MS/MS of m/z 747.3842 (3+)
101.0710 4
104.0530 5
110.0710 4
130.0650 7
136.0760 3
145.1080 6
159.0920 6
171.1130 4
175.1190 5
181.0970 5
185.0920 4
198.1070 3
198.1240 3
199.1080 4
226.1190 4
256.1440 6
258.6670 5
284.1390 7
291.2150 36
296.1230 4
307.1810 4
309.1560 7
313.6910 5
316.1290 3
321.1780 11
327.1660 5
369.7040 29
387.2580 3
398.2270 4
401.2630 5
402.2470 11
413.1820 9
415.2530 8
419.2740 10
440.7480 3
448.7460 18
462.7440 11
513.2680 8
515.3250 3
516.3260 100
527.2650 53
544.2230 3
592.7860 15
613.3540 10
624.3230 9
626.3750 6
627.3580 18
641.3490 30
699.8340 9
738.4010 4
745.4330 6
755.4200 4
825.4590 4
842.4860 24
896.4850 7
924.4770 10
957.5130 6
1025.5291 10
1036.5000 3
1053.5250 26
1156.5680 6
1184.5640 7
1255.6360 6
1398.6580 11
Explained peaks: y1 +K(itraq4) 291.2150, y2 +Q 419.2740, y3 +P 516.3260, y3^2 258.6670, y5 +TQ 745.4330, y6 +P 842.4860, y7 +D 957.5130, b2 +(itraq4)-RN 415.2530, b4 +PE 641.3490, b4^2 321.1780, b5 +P 738.4010, b5^2 369.7040, b6 +W 924.4770, b6^2 462.7440, b7 +E 1053.5250, b7^2 527.2650, b8 +M 1184.5640, b8^2 592.7860, b10 +VD 1398.6580, b10^2 699.8340, y2-18 401.2630, y2-17 402.2470, y4-18 626.3750, y4-17 627.3580, y6-17 825.4590, b2-17 398.2270, b4-17 624.3230, b7-17 1036.5000, a2 387.2580, a4 613.3540, a6 896.4850, a7 1025.5291, a8 1156.5680, int PT-28 171.1130, int PT-18 181.0970, int QP-28 198.1240, int PT 199.1080, int QP 226.1190, int PW-28 256.1440, int PW 284.1390, int PTQ-18 309.1560, int WE 316.1290, int PTQ 327.1660, int EPW 413.1820, int PWEM 544.2230, Imm-Q 101.0710, Imm-M 104.0530, Imm-W 159.0920, whole tag 145.1080
Top candidate: (itraq4)-RNPEPWEMVDPTQPQK(itraq4)
Conf.: 99%
Runners-up: -
Modifications: an iTRAQ 4-plex tag on the N-terminus and an iTRAQ 4-plex tag on K16
Molecular formula: C93[13C]6H154N26[15N]2O29S
Error: +0.4 ppm
Explained intensity: 88%
Backbone bonds with an ion: 12 of 15
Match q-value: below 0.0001
Protein: Normal mucosa of esophagus-specific gene 1 protein (Nmes1, Q810Q5)
Protein positions: 46-61
Neutral mass: 2239.131 Da

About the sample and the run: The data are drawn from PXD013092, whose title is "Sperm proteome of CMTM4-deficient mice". Species of origin: Mus musculus. Sample details: material: sperm; itraq mix: Cmtm4 knockout and wild type. The peptides result from digestion with trypsin. The measurements were made on Q Exactive.